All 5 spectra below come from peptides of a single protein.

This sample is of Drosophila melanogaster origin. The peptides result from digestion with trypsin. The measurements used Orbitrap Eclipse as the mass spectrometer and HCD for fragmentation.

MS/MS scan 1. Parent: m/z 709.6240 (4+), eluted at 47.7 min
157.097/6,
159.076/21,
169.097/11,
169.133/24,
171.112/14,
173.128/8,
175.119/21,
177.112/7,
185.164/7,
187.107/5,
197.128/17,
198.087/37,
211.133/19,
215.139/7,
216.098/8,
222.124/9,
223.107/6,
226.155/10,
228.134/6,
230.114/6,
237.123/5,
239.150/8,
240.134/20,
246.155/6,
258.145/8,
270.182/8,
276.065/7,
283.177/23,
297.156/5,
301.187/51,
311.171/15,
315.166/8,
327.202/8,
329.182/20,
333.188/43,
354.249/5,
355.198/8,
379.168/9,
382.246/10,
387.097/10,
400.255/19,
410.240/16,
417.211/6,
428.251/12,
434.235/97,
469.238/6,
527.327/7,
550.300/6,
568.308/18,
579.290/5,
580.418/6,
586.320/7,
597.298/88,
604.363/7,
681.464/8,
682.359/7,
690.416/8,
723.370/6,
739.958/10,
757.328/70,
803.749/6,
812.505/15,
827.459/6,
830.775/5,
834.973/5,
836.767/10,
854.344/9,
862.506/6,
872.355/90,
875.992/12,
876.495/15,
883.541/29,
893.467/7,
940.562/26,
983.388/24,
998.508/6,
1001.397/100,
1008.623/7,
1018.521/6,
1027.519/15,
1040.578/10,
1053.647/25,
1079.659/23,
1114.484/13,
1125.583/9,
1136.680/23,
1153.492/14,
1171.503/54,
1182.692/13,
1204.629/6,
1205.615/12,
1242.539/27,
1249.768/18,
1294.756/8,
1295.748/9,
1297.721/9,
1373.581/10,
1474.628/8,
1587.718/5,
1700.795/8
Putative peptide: GTGIVSAPVPKKLLTMAGIEDC[+57.0215]YTSAR (almost certain)
Explained peaks: 159.076 is b2, 169.097 is int AP, 169.133 is int PV-28, 171.112 is int GI, 175.119 is y1, 187.107 is int VS, 197.128 is int PV, 198.087 is b3-18, 215.139 is int LT, 216.098 is b3, 226.155 is int PK, 240.134 is int VSA-18, 246.155 is y2, 258.145 is int VSA, 270.182 is int GIV, 276.065 is int DC[+57.0215], 301.187 is a4, 311.171 is b4-18, 329.182 is b4, 333.188 is y3, 354.249 is int PKK, 355.198 is int VSAP, 379.168 is y6^2, 400.255 is a5, 410.240 is b5-18, 417.211 is y4-17, 428.251 is b5, 434.235 is y4, 568.308 is b7-18, 579.290 is y5-18, 580.418 is int PKKLL, 586.320 is b7, 597.298 is y5, 681.464 is int PKKLLT, 757.328 is y6, 854.344 is y7-18, 872.355 is y7, 983.388 is y8-18, 1001.397 is y8, 1018.521 is y18-18^2, 1027.519 is y18^2, 1114.484 is y9, 1125.583 is y20^2, 1153.492 is y10-18, 1171.503 is y10, 1242.539 is y11, 1373.581 is y12, 1474.628 is y13, 1587.718 is y14, 1700.795 is y15

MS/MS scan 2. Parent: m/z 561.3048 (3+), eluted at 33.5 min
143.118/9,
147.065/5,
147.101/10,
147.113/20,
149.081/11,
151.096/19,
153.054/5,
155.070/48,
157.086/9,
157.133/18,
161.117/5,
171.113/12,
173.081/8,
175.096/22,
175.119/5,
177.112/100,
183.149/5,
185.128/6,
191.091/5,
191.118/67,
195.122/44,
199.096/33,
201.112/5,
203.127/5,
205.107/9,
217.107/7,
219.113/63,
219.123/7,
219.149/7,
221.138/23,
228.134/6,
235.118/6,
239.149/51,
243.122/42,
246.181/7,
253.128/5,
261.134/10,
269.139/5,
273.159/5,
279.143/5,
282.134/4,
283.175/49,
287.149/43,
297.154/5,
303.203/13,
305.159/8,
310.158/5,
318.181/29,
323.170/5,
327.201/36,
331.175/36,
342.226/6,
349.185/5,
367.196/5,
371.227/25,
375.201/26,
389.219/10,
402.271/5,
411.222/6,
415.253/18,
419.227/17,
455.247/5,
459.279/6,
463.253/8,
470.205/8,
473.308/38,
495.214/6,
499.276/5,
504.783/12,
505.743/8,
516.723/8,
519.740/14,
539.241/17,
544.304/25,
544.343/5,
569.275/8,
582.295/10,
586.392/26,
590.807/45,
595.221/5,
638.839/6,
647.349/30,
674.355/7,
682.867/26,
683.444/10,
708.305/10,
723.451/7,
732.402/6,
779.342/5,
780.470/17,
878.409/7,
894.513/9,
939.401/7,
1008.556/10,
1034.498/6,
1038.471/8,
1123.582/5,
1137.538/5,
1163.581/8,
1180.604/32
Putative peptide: AFVAIGDNNGHIGLGVK (almost certain)
Explained peaks: 147.113 is y1, 191.118 is a2, 219.113 is b2, 228.134 is int GLG, 246.181 is y2, 303.203 is y3, 318.181 is b3, 327.201 is int GLGV, 389.219 is b4, 473.308 is y5, 504.783 is y10^2, 582.295 is y12-17^2, 586.392 is y6, 590.807 is y12^2, 638.839 is y13-17^2, 647.349 is y13^2, 674.355 is b7, 682.867 is y14^2, 723.451 is y7, 732.402 is y15^2, 780.470 is y8, 894.513 is y9, 1008.556 is y10, 1123.582 is y11, 1163.581 is y12-17, 1180.604 is y12

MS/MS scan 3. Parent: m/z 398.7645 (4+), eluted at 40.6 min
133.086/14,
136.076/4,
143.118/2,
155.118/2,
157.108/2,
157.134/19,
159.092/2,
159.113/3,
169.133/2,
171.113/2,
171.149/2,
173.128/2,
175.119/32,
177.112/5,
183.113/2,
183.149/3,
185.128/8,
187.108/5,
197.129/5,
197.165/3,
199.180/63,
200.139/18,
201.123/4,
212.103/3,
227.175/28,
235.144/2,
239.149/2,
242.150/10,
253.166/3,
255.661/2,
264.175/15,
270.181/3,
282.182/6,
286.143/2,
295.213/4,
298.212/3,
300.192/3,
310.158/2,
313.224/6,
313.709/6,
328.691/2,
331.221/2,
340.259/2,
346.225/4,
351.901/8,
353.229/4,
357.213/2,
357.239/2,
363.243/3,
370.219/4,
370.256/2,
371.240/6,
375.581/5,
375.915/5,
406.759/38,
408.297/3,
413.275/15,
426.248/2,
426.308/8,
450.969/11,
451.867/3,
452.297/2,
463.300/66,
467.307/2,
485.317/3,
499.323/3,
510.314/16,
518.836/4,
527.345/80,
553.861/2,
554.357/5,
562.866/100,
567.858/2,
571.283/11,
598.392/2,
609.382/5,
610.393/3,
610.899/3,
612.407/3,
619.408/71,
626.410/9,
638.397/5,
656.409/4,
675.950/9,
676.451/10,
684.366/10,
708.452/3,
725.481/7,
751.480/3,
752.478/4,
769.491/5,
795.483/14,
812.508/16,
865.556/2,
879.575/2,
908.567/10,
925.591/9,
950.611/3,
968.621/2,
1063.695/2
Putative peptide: GAIILAKLSVVPVRR (almost certain)
Explained peaks: 157.108 is y1-18, 157.134 is int AI-28, 159.113 is int SV-28, 169.133 is int VP-28, 173.128 is int LS-28, 175.119 is y1, 183.113 is int LS-18, 185.128 is int AI, 187.108 is int SV, 197.129 is int VP, 199.180 is int II-28, 200.139 is int AK, 201.123 is int LS, 227.175 is int II, 242.150 is b3, 255.661 is y4-17^2, 264.175 is y4^2, 282.182 is int LSV-18, 298.212 is int AII, 300.192 is int LSV, 313.224 is int LAK, 313.709 is y5^2, 331.221 is y2, 340.259 is int IIL, 351.901 is y9^3, 353.229 is int PVR, 363.243 is y6^2, 375.581 is y10^3, 375.915 is y10^3+i, 406.759 is y7^2, 413.275 is y11^3, 426.308 is int ILAK, 450.969 is y12^3, 452.297 is int VPVR, 463.300 is y8^2, 510.314 is y4-17, 518.836 is y9-17^2, 527.345 is y4, 553.861 is y10-18^2, 554.357 is y10-17^2, 562.866 is y10^2, 609.382 is y5-17, 610.899 is y11-17^2, 619.408 is y11^2, 626.410 is y5, 675.950 is y12^2, 676.451 is y12^2+i, 708.452 is y6-17, 725.481 is y6, 795.483 is y7-17, 812.508 is y7, 908.567 is y8-17, 925.591 is y8

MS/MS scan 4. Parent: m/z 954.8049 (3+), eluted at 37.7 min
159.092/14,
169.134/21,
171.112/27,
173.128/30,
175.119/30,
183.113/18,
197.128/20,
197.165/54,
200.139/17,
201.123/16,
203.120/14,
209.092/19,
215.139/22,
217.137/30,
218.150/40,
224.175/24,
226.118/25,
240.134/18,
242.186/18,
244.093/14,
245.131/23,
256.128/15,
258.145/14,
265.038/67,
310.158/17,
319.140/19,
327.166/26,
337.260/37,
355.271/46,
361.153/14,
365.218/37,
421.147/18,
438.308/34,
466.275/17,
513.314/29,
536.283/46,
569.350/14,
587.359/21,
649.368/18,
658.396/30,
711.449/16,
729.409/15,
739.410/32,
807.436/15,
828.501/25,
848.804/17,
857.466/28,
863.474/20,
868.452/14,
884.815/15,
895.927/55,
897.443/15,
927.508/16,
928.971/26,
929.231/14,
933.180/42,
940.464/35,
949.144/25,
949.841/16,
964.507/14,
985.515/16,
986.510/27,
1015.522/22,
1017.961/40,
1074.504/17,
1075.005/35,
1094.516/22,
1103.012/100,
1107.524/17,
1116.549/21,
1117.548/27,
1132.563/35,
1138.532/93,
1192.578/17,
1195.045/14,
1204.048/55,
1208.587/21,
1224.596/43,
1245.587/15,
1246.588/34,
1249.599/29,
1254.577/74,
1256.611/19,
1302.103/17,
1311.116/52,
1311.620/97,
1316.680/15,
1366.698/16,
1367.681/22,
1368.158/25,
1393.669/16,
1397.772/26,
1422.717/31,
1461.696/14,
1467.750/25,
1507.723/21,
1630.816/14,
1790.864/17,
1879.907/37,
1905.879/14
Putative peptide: KLLTMAGIEDC[+57.0215]YTSARGSTGTLGNFAK (almost certain)
Explained peaks: 169.134 is b3-18^2, 171.112 is int GI, 183.113 is y3^2, 197.128 is int LT-18, 200.139 is y2-18, 201.123 is y2-17, 215.139 is int LT, 218.150 is y2, 224.175 is b2-18, 240.134 is y4^2, 242.186 is b2, 319.140 is int GNF, 337.260 is b3-18, 355.271 is b3, 361.153 is int TMAG, 365.218 is y3, 438.308 is b4-18, 536.283 is y5, 569.350 is b5-18, 587.359 is b5, 649.368 is y6, 658.396 is b6, 807.436 is y8, 828.501 is b8, 895.927 is y17^2, 1017.961 is y19^2, 1074.504 is y20^2, 1075.005 is y20^2+i, 1103.012 is y21^2, 1107.524 is b21^2, 1138.532 is y22^2, 1192.578 is b23^2, 1195.045 is y23-18^2, 1204.048 is y23^2, 1249.599 is b24^2, 1254.577 is y24^2, 1302.103 is y25-18^2, 1311.116 is y25^2, 1311.620 is y25^2+i, 1366.698 is y14, 1467.750 is y15, 1630.816 is y16, 1790.864 is y17, 1905.879 is y18

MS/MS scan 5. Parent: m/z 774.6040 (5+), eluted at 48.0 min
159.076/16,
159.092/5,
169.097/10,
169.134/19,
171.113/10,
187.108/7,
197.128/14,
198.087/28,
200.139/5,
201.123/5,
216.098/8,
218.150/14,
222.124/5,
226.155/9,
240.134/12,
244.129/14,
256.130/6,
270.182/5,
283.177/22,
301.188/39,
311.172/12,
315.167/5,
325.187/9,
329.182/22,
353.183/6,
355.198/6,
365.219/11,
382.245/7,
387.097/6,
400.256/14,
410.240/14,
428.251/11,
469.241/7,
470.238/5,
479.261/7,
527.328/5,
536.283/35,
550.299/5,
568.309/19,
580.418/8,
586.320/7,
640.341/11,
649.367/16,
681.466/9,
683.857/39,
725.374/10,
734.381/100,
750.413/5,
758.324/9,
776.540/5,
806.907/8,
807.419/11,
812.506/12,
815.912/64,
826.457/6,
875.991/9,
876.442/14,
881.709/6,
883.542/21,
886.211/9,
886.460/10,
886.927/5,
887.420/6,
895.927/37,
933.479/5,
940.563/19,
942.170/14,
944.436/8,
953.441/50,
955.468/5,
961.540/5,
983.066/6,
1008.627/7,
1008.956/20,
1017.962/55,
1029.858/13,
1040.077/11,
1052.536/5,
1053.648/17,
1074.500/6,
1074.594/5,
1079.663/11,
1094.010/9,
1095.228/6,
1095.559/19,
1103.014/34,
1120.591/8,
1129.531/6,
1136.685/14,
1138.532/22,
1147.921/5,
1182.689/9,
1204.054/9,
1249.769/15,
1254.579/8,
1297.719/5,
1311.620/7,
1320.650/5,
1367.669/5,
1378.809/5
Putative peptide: GTGIVSAPVPKKLLTMAGIEDC[+57.0215]YTSARGSTGTLGNFAK (almost certain)
Explained peaks: 159.076 is b2, 169.097 is int AP, 169.134 is int PV-28, 171.113 is int GI, 187.108 is int VS, 197.128 is int PV, 198.087 is b3-18, 200.139 is y2-18, 201.123 is y2-17, 216.098 is b3, 218.150 is y2, 226.155 is int PK, 240.134 is y4^2, 256.130 is int SAP, 270.182 is int GIV, 301.188 is a4, 311.172 is b4-18, 325.187 is y6^2, 329.182 is b4, 355.198 is int VSAP, 365.219 is y3, 400.256 is a5, 410.240 is b5-18, 428.251 is b5, 479.261 is y4, 536.283 is y5, 568.309 is b7-18, 580.418 is int PKKLL, 586.320 is b7, 640.341 is y13^2, 649.367 is y6, 681.466 is int PKKLLT, 683.857 is y14^2, 725.374 is y15-18^2, 734.381 is y15^2, 750.413 is y7, 806.907 is y16-18^2, 815.912 is y16^2, 886.927 is y17-18^2, 887.420 is y17-17^2, 895.927 is y17^2, 944.436 is y18-18^2, 953.441 is y18^2, 1008.956 is y19-18^2, 1017.962 is y19^2, 1029.858 is y29^3, 1040.077 is b21^2, 1052.536 is y11, 1074.500 is y20^2, 1094.010 is y21-18^2, 1095.228 is y31^3, 1095.559 is y31^3+i, 1103.014 is y21^2, 1129.531 is y22-18^2, 1138.532 is y22^2, 1147.921 is y33^3, 1204.054 is y23^2, 1254.579 is y24^2, 1367.669 is y26^2

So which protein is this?
Small ribosomal subunit protein uS5 (RpS2, P31009).

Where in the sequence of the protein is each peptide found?
AFVAIGDNNGHIGLGVK (109-125), GAIILAKLSVVPVRR (136-150), GTGIVSAPVPKKLLTMAGIEDCYTSAR (184-210), GTGIVSAPVPKKLLTMAGIEDCYTSARGSTGTLGNFAK (184-221), KLLTMAGIEDCYTSARGSTGTLGNFAK (195-221).

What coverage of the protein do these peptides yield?
A total of 70 of 267 residues (26%).